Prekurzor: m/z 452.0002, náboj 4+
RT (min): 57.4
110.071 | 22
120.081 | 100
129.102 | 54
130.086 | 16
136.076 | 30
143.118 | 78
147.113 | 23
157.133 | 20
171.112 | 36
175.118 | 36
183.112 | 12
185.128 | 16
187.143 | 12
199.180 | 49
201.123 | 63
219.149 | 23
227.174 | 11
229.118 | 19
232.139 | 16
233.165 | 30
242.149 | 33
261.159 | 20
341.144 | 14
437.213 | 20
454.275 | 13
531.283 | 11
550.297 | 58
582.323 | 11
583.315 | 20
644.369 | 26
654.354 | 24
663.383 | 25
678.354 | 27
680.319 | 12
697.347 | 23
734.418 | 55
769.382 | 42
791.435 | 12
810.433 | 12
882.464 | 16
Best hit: DLKPENILLDEAGHIK
Estimated probability: 0.99
Molecular formula: C80H133N21O26
Measured neutral mass: 1803.972 Da
Order not fixed by the main ion series: D1-L2, K3-E5, E11-I15
Fragment annotation: 201.123: a2, 129.102: y1-H2O, 769.382: y7, 654.354: y6, 147.113: y1, 697.347: b6, 110.071: imm(H), 583.315: b5, 229.118: b2, 882.464: y8, 130.086: y1-NH3, 341.144: internal PEN, 680.319: b6-NH3, 810.433: b7

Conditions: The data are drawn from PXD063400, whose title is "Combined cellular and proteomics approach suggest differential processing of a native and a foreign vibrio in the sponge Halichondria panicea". Sample details: organism: Halichondria panicea; material: dissociated sponge cells. Digestion: trypsin. The mass spectrometer used was Q Exactive Plus, with HCD as the fragmentation method.